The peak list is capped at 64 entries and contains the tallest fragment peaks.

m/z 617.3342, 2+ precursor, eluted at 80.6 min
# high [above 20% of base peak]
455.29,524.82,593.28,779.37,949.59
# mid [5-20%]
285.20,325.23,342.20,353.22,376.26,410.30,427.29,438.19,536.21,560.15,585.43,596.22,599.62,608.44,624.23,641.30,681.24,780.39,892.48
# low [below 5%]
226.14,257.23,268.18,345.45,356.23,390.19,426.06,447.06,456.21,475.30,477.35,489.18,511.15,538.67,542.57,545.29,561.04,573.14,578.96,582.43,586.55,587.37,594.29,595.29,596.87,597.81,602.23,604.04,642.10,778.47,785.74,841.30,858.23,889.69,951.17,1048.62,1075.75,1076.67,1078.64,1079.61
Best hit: NAVGIWGC(cam)K(tmt), probability 99%
Modifications: carbamidomethylation on C8 and a TMT 6/10/11-plex tag on K9
Elemental formula: C52[13C]4H89N14[15N]O14S
Theoretical neutral mass: 1232.6539 Da
Intensity explained: 81%
Cleavages seen: 7 of 8
Source protein: Large subunit ribosomal protein L37A (PAPYR_6528, A0ABQ9YMS9)
Organism: Paratrimastix pyriformis
Observed mass: 1232.654 Da
Ions assigned: 268.18 is b3-17, 285.20 is b3, 325.23 is b4-17, 342.20 is b4, 376.26 is y1, 390.19 is y4^2, 427.29 is a5, 438.19 is b5-17, 455.29 is b5, 456.21 is b5 isotope, 475.30 is y6^2, 524.82 is y7^2, 536.21 is y2, 593.28 is y3, 594.29 is y3 isotope, 608.44 is precursor-18^2, 624.23 is b6-17, 641.30 is b6, 642.10 is b6 isotope, 681.24 is b7-17, 779.37 is y4, 780.39 is y4 isotope, 841.30 is b8-17, 858.23 is b8, 892.48 is y5, 949.59 is y6

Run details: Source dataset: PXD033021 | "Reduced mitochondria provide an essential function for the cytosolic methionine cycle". The sample was sourced from Paratrimastix pyriformis. Recorded for this sample: material: cells; tmt channels: differential centrifugation subcellular fractions (LOPIT). Proteolysis: trypsin. The mass spectrometer used was Orbitrap Fusion, with CID as the fragmentation method. MS2 resolution: low (0.5 m/z tolerance).